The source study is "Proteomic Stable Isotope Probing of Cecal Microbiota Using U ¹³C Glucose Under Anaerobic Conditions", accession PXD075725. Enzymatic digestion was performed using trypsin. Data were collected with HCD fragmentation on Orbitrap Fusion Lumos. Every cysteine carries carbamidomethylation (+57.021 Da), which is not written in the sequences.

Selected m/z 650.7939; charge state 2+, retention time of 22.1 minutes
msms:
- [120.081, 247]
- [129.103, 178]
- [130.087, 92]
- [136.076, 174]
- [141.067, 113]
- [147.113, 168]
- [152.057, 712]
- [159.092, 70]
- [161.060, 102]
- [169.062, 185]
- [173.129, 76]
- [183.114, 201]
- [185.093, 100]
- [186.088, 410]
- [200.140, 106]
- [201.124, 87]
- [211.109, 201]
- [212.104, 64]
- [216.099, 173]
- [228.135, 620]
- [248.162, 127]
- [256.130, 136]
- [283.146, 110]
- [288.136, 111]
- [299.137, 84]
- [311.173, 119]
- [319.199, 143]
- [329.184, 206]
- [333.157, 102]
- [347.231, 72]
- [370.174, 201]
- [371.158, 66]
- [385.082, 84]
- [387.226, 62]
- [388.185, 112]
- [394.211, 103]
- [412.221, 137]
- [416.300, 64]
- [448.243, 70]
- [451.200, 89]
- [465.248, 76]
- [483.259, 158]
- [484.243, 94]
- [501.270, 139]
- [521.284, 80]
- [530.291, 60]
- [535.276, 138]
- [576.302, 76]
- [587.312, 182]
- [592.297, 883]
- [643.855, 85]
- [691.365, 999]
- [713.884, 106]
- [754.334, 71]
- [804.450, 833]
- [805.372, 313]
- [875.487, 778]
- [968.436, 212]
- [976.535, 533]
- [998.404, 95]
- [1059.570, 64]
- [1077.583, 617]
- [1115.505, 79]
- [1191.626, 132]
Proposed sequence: ANFYNDNDSLK 0.99
Modified residues: none; Elemental formula: C56H81N15O21; Precursor mass error: +0.1 ppm; Intensity explained: 18%; Bond coverage: 6 of 10; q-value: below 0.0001; Observed mass: 1299.573 Da; Order not fixed by the main ion series: A1-N2, N5-D6, N7-D8, S9-L10
Fragment annotation:
186.088  b2
805.372  y7
120.081  F immonium
968.436  y8
169.062  b2-NH3
129.103  y1-H2O
136.076  Y immonium
147.113  y1
333.157  b3
130.087  y1-NH3
1115.505  y9
576.302  y5
347.231  y3